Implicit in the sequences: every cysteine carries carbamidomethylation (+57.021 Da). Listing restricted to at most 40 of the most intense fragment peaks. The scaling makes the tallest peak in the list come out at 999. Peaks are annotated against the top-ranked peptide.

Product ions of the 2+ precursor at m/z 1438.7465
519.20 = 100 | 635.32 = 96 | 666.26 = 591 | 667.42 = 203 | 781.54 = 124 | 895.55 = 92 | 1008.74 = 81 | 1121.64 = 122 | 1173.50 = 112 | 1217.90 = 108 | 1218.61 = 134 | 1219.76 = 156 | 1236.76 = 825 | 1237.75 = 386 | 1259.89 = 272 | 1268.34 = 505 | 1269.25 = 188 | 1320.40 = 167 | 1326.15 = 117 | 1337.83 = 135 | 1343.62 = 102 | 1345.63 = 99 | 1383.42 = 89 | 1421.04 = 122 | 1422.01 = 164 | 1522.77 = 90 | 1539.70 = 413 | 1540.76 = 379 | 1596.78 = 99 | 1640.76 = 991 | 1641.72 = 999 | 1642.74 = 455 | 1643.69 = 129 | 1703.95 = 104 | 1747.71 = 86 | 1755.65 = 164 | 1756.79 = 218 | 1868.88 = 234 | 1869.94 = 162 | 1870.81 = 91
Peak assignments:
ion	m/z
y4+	519.20
y5+ +F	666.26
y9+	1173.50
y10+ +K(ac)	1343.62
y12+ +PV	1539.70
y13+ +T	1640.76
y14+ +D	1755.65
y15+ +L	1868.88
y20++	1217.90
y21++ +T	1268.34
y22++ +D	1326.15
b7+	781.54
b8+ +N	895.55
b9+ +L	1008.74
b10+ +L	1121.64
b11+ +D	1236.76
b12+ +T	1337.83
b15+ +PVK(ac)	1703.95
y12-NH3+	1522.77
b6-H2O+	635.32
b11-H2O+	1218.61
b11-NH3+	1219.76
y5+ M+1	667.42
b11+ M+1	1237.75
y12+ M+1	1540.76
y13+ M+1	1641.72
y14+ M+1	1756.79
y15+ M+1	1869.94
Top candidate: LLDTPIKNLLDTPVK(ac)TQYDFPSCR (99%)
Modifications: acetylation on K15
Molecular formula: C129H206N32O40S
Theoretical neutral mass: 2875.4790 Da
Mass error: -0.2 ppm
Bond coverage: 13 of 23
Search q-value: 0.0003
Protein's organism: Homo sapiens
Observed mass: 2875.478 Da
Order not shown by the fragments: P5-K7, P13-V14, T16-D19, P21-R24

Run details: The peptides result from digestion with trypsin. Mass spectrometer LTQ Orbitrap Elite, fragmentation CID. MS2 resolution: low (0.5 m/z tolerance).